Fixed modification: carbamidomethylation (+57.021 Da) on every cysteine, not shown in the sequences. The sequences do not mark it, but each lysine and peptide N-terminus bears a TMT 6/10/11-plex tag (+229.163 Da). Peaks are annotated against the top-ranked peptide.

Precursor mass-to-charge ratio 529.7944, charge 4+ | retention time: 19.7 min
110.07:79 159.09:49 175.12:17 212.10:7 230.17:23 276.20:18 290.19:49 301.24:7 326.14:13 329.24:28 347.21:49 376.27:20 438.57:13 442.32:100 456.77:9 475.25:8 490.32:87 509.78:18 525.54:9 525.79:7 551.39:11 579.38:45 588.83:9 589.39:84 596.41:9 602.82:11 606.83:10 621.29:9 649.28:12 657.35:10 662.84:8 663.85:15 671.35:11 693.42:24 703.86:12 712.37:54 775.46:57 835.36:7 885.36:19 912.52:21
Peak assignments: 376.27 (y(1)+) | 490.32 (y(2)+) | 589.39 (y(3)+) | 775.46 (y(4)+) | 912.52 (y(5)+) | 456.77 (y(5)++) | 606.83 (y(7)++) | 663.85 (y(8)++) | 712.37 (y(9)++) | 475.25 (y(9)+++) | 329.24 (b(1)+) | 442.32 (b(2)+) | 579.38 (b(3)+) | 290.19 (b(3)++) | 693.42 (b(4)+) | 347.21 (b(4)++) | 509.78 (b(7)++) | 602.82 (b(8)++) | 671.35 (b(9)++) | 703.86 (y(9)-NH3++) | 662.84 (b(9)-NH3++) | 301.24 (a(1)+) | 551.39 (a(3)+) | 525.54 (prec-NH3++++) | 212.10 (internal NP) | 326.14 (internal NPN) | 649.28 (internal PNNWH) | 835.36 (internal PNNWHW) | 110.07 (Imm-H) | 159.09 (Imm-W) | 230.17 (intact tag) | 525.79 (prec-NH3++++ isotope)
Proposed peptides:
  VLHNPNNWHWVNK (prob. 99%)
Theoretical neutral mass: 2115.1532 Da
Intensity explained: 90%
Backbone bonds with an ion: 12 of 12
Source protein: Putative chaperone binding protein (CTHT_0043630, G0S8W2)
Residues: 2-14
Species: Chaetomium thermophilum

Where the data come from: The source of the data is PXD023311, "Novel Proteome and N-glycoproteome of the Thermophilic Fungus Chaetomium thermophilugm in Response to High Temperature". The analysed material came from Thermochaetoides thermophila. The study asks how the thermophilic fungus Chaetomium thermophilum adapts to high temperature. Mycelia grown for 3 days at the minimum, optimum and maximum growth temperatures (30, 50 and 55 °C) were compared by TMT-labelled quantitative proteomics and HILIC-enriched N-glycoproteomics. Conditions of this sample: strain: CGMCC 3.17990; material: mycelium; medium: CCM medium; time: 3 days growth; temperature: 30, 50 and 55 °C mixed in one TMT set; fraction: 11. The proteins underwent trypsin digestion. Mass spectrometer: Q Exactive Plus. Fragmentation method: HCD.